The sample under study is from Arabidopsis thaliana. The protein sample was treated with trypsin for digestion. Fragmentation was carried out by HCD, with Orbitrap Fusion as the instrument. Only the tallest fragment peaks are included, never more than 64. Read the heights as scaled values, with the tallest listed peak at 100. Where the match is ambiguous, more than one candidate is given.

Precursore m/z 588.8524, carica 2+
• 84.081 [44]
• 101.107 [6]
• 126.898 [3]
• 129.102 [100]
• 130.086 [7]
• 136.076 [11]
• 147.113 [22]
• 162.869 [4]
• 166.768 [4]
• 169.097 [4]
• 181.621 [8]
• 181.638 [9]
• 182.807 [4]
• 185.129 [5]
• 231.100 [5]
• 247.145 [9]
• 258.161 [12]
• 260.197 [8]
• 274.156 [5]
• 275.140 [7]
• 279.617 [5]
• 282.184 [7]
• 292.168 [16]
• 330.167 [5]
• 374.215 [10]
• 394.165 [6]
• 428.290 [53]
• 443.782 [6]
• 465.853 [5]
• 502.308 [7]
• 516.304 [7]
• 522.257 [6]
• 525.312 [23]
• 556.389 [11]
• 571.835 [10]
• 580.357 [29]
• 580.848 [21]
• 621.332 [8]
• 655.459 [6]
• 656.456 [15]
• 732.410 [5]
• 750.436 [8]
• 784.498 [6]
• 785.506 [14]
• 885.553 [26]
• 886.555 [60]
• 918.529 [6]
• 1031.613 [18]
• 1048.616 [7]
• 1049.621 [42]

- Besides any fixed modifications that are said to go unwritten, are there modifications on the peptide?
  Modifications to report: none.

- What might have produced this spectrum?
  KYTEVKPALK (confidence 99%)

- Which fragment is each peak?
  - y1, 147.113
- y2, 260.197
- y4, 428.290
- y5, 556.389
- y6, 655.459
- y7, 784.498
- y8, 885.553
- y9, 1048.616
- b2, 292.168
- b4, 522.257
- b5, 621.332
- y1-18, 129.102
- y1-17, 130.086
- y9-17(2+), 516.304
- b2-18, 274.156
- b2-17, 275.140
- b6-17, 732.410
- a1, 101.107
- internal-PAL, 282.184
- internal-TEV, 330.167
- internal-YTE, 394.165
- imm. K-17, 84.081
- imm. Y, 136.076